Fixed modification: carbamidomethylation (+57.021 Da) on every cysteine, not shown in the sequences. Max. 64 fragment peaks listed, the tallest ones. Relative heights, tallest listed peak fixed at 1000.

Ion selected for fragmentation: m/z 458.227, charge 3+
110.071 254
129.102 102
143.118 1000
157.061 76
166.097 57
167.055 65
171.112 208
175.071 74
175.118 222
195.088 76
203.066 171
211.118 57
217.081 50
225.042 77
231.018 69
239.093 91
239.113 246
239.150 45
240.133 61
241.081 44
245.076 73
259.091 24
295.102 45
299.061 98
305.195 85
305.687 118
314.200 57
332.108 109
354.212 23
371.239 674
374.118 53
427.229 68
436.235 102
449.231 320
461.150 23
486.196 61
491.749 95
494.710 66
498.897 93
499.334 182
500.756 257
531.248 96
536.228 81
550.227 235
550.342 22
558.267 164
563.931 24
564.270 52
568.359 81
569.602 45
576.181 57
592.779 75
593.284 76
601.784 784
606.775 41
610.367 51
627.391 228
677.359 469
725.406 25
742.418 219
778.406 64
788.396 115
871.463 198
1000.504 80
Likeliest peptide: GLSDEEDQKPVR
Est. probability: 99%
Not ruled out: -
PTMs: none
Elemental formula: C56H93N17O23
From protein: Protein cramped-like (CRAMP1, Q96RY5)
Protein positions: 305-316
Taxon: Homo sapiens
Labelled peaks: a_2 at 143.118; b_2 at 171.112; int SD-CO at 175.071; y_1 at 175.118; int SD at 203.066; int DE-CO at 217.081; b_3-H2O at 240.133; int EE-H2O at 241.081; int DE at 245.076; int EE at 259.091; y_5-NH3 2+ at 305.687; y_5 2+ at 314.200; int SDE at 332.108; y_3-NH3 at 354.212; y_3 at 371.239; int DEE at 374.118; y_7-H2O 2+ at 427.229; y_7 2+ at 436.235; int SDEE at 461.150; y_8-H2O 2+ at 491.749; y_4 at 499.334; y_8 2+ at 500.756; y_9 2+ at 558.267; y_10-H2O 2+ at 592.779; y_10-H2O 2+ M+1 at 593.284; y_10 2+ at 601.784; y_5-NH3 at 610.367; y_5 at 627.391; y_6 at 742.418; y_7 at 871.463; y_8 at 1000.504

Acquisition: In terms of species, the sample is from Homo sapiens. MS2 fragmentation method: HCD.